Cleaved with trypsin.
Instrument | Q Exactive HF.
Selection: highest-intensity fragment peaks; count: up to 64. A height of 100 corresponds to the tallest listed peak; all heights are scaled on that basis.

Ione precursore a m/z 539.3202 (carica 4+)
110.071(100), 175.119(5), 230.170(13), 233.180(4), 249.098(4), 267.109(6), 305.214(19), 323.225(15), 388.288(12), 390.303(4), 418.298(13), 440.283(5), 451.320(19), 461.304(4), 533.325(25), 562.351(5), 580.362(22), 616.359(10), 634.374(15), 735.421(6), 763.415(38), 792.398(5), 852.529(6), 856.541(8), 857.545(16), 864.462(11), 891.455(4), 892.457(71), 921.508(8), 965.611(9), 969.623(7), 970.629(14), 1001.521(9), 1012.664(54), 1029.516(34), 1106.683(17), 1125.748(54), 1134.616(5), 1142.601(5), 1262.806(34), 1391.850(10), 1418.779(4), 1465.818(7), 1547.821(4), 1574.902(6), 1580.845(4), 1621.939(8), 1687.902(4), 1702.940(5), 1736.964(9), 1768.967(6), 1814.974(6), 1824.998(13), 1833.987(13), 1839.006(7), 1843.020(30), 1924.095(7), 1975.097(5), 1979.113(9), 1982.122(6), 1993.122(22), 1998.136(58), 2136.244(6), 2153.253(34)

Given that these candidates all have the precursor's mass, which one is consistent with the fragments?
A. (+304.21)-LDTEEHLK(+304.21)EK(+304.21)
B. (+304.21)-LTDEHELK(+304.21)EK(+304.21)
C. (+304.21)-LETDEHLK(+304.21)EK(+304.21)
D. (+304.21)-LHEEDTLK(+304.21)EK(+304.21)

Selected: A, (+304.21)-LDTEEHLK(+304.21)EK(+304.21).

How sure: 99%
Peak labels:
mz,ion
110.071,Imm-H
249.098,int EH-H2O
267.109,int EH
305.214,intact tag
390.303,a(1)
418.298,b(1)
451.320,y(1)
533.325,b(2)
562.351,y(2)-H2O
580.362,y(2)
616.359,b(3)-H2O
634.374,b(3)
735.421,a(4)
763.415,b(4)
864.462,a(5)
892.457,b(5)
1001.521,a(6)
1012.664,y(3)
1029.516,b(6)
1125.748,y(4)
1142.601,b(7)
1262.806,y(5)
1391.850,y(6)
1574.902,b(8)
1621.939,y(8)
1736.964,y(9)